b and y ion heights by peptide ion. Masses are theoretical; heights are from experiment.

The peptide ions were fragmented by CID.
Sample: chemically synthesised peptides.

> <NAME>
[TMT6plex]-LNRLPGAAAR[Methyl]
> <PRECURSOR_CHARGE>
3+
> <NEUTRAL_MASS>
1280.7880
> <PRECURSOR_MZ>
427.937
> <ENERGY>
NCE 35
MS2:
130.589/30 (y2++)
189.135/130 (y1+)
201.627/20 (y4++)
230.137/70 (y5++)
260.172/10 (y2+)
278.664/280 (y6++)
307.203/770 (b3++)
331.209/60 (y3+)
335.206/90 (y7++)
343.254/570 (b1+)
363.745/180 (b4++)
402.246/120 (y4+)
412.271/130 (b5++)
413.256/260 (y8++)
440.782/20 (b6++)
457.297/330 (b2+)
459.267/200 (y5+)
470.278/80 (y9++)
476.301/170 (b7++)
511.819/340 (b8++)
547.338/420 (b9++)
556.320/1000 (y6+)
613.398/70 (b3+)
669.404/130 (y7+)
939.548/30 (y9+)
$$$$

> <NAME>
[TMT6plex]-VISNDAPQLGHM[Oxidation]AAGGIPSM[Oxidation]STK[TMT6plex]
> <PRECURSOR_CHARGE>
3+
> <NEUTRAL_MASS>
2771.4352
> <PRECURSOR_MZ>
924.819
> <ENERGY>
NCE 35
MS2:
376.276/115 (y1+)
477.323/38 (y2+)
564.355/38 (y3+)
681.372/346 (b11++)
711.391/115 (y4+)
754.890/308 (b12++)
758.425/654 (b5+)
774.889/115 (y13++)
790.409/346 (b13++)
803.400/77 (y14++)
825.927/308 (b14++)
829.462/269 (b6+)
854.438/154 (b15++)
859.942/77 (y15++)
882.949/346 (b16++)
895.476/1000 (y6+)
939.491/615 (b17++)
972.498/115 (y17++)
1008.016/385 (y18++)
1008.560/115 (y7+)
1054.573/115 (b8+)
1065.581/115 (y8+)
1105.051/38 (b20++)
1122.603/192 (y9+)
1167.657/192 (b9+)
1193.640/154 (y10+)
1222.609/77 (y22++)
1224.679/115 (b10+)
1264.677/154 (y11+)
1361.737/38 (b11+)
1411.712/38 (y12+)
$$$$

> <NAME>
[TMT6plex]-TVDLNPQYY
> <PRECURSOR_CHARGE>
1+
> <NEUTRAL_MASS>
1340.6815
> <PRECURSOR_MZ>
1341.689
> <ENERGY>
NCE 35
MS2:
430.286/40 (b2+)
545.313/420 (b3+)
570.256/30 (y4+)
658.397/200 (b4+)
772.440/1000 (b5+)
869.493/60 (b6+)
997.552/300 (b7+)
1160.615/650 (b8+)
$$$$

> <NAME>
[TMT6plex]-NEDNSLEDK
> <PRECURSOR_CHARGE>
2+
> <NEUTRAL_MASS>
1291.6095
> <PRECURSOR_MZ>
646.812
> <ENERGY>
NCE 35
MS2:
262.140/420 (y2+)
344.213/50 (b1+)
391.182/100 (y3+)
473.256/120 (b2+)
475.209/20 (y8++)
504.266/170 (y4+)
588.283/930 (b3+)
591.298/90 (y5+)
702.326/180 (b4+)
705.341/510 (y6+)
789.358/410 (b5+)
820.368/110 (y7+)
902.442/490 (b6+)
949.411/30 (y8+)
1031.484/1000 (b7+)
1146.511/630 (b8+)
$$$$